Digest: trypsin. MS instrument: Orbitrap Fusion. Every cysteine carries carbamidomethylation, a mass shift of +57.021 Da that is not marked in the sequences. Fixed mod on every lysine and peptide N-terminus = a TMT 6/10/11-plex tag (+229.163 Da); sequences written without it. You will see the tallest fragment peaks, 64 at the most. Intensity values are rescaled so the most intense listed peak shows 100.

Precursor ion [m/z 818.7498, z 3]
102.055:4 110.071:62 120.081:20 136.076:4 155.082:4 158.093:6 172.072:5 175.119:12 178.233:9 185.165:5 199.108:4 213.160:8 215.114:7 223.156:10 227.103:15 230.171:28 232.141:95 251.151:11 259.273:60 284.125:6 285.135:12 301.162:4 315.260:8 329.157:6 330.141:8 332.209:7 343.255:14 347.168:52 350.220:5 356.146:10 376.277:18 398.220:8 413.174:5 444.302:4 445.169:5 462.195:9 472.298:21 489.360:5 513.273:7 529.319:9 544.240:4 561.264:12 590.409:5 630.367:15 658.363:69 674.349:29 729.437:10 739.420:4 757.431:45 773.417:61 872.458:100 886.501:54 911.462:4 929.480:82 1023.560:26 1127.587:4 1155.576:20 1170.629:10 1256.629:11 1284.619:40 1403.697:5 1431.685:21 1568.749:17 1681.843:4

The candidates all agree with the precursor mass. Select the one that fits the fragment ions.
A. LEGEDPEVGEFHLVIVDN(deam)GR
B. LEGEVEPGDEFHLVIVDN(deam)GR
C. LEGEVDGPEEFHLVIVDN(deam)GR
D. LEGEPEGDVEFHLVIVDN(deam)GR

C; LEGEVDGPEEFHLVIVDN(deam)GR.

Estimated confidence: 0.99
Annotation: Imm-E = 102.055, Imm-H = 110.071, Imm-F = 120.081, int. GP = 155.082, y1-NH3 = 158.093, y1 = 175.119, int. LV-CO = 185.165, int. PE-CO = 199.108, int. LV = 213.160, y2-NH3 = 215.114, int. HL-CO = 223.156, int. PE = 227.103, tag ion = 230.171, y2 = 232.141, int. HL = 251.151, int. GPE = 284.125, int. FH = 285.135, a1 = 315.260, y3-H2O = 329.157, y3-NH3 = 330.141, b1 = 343.255, y3 = 347.168, int. HLV = 350.220, int. PEE = 356.146, int. FHL = 398.220, a2 = 444.302, y4-NH3 = 445.169, y4 = 462.195, b2 = 472.298, b3 = 529.319, y5-NH3 = 544.240, y5 = 561.264, a4 = 630.367, b4 = 658.363, y6 = 674.349, a5 = 729.437, b5-H2O = 739.420, b5 = 757.431, y7 = 773.417, b6 = 872.458, y8 = 886.501, b7-H2O = 911.462, b7 = 929.480, y9 = 1023.560, a9 = 1127.587, b9 = 1155.576, y10 = 1170.629, a10 = 1256.629, b10 = 1284.619, a11 = 1403.697, b11 = 1431.685, b12 = 1568.749, b13 = 1681.843